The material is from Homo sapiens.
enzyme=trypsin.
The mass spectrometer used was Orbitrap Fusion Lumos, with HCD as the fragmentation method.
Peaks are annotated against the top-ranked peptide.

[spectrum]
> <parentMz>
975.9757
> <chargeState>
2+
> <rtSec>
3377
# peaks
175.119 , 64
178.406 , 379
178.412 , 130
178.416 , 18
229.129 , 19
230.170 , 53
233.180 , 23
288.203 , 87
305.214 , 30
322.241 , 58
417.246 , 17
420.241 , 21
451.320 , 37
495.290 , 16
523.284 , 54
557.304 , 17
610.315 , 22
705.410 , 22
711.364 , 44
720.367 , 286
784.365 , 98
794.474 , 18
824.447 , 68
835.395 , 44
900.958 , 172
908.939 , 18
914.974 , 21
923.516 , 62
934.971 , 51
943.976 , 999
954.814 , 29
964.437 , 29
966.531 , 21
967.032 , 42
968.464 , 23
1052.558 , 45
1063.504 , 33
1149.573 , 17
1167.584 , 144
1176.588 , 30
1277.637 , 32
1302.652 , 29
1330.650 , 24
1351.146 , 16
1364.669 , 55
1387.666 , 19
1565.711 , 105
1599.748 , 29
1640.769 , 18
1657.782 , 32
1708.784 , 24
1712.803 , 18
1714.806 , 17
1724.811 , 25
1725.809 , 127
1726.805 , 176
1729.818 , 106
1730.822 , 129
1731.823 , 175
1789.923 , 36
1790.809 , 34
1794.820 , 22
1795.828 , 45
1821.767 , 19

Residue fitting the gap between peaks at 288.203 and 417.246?
It works out to 129.043, which fits glutamate (E) (residue mass 129.043).

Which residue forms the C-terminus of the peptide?
R = arginine.

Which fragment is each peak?
- 175.119: y1
- 288.203: y2
- 305.214: tag ion
- 417.246: y3
- 495.290: a1
- 523.284: b1
- 557.304: y5-64
- 610.315: b2
- 711.364: b3
- 720.367: y6-64
- 784.365: y6
- 824.447: b4
- 835.395: y7-64
- 923.516: b5
- 943.976: parent-64(2+)
- 964.437: y8-64
- 1052.558: b6
- 1063.504: y9-64
- 1149.573: b7-18
- 1167.584: b7
- 1176.588: y10-64
- 1277.637: y11-64
- 1302.652: a8
- 1330.650: b8
- 1364.669: y12-64
- 1387.666: b9
- 1599.748: b11-64

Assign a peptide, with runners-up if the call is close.
1. (+304.21)-W(+31.99)STLVEDYGM(+15.99)ELR [90%]

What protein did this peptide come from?
26S proteasome non-ATPase regulatory subunit 12 (PSMD12, O00232), residues 317 to 329.

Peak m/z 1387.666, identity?
The m/z 1387.666 peak is b9, meaning the first 9 residues (WSTLVEDYG), charge 1+.

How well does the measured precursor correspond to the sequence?
+0.2 ppm, based on a calculated m/z of 975.9755.

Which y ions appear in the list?
y1, y2, y3 and y6.